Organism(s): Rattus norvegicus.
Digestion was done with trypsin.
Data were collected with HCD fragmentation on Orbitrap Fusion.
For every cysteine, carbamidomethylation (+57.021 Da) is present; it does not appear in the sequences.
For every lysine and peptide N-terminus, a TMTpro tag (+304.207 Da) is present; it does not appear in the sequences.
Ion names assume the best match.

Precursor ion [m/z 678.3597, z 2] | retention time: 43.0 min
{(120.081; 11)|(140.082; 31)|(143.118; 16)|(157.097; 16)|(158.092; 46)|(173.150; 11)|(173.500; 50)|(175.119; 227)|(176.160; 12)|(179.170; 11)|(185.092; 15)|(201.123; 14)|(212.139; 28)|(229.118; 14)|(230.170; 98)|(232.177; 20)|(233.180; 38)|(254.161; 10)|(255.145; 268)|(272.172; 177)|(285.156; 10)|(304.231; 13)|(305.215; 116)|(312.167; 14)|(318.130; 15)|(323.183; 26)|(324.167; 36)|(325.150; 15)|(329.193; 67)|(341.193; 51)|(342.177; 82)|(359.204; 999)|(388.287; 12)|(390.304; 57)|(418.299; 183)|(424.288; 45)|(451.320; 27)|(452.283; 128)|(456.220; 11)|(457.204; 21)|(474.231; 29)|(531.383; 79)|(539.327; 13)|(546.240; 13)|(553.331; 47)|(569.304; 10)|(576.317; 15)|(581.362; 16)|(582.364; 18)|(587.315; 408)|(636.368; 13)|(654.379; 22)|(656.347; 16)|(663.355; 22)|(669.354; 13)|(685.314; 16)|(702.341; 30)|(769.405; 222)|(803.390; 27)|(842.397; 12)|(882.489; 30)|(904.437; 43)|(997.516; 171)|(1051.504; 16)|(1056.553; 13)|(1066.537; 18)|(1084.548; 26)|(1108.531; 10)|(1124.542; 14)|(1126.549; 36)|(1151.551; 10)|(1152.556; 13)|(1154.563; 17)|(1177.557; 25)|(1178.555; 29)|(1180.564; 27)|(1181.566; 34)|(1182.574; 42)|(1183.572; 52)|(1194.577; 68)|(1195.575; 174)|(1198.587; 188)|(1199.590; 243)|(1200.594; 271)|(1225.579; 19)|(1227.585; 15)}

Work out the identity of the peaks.
175.12 y1 +R | 272.17 y2 +P | 359.20 y3 +S | 474.23 y4 +D | 587.32 y5 +L | 702.34 y6 +D | 803.39 y7 +T | 904.44 y8 +T | 452.28 b1 +F | 553.33 b2 +T | 654.38 b3 +T | 769.41 b4 +D | 882.49 b5 +L | 997.52 b6 +D | 1084.55 b7 +S | 158.09 y1-NH3 | 254.16 y2-H2O | 255.15 y2-NH3 | 341.19 y3-H2O | 342.18 y3-NH3 | 456.22 y4-H2O | 457.20 y4-NH3 | 569.30 y5-H2O | 285.16 y5-H2O++ | 685.31 y6-NH3 | 636.37 b3-H2O | 1066.54 b7-H2O | 424.29 a1 | 1056.55 a7 | 669.35 parent-H2O++ | 157.10 internal SP-CO | 185.09 internal SP | 201.12 internal DL-CO | 229.12 internal DL | 318.13 internal TTD | 120.08 Imm-F | 305.22 tag ion

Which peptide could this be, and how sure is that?
1. FTTDLDSPR (prob. 0.99)

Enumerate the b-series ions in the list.
b1, b2, b3, b4, b5, b6 and b7.

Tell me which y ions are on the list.
y1, y2, y3, y4, y5, y6, y7 and y8.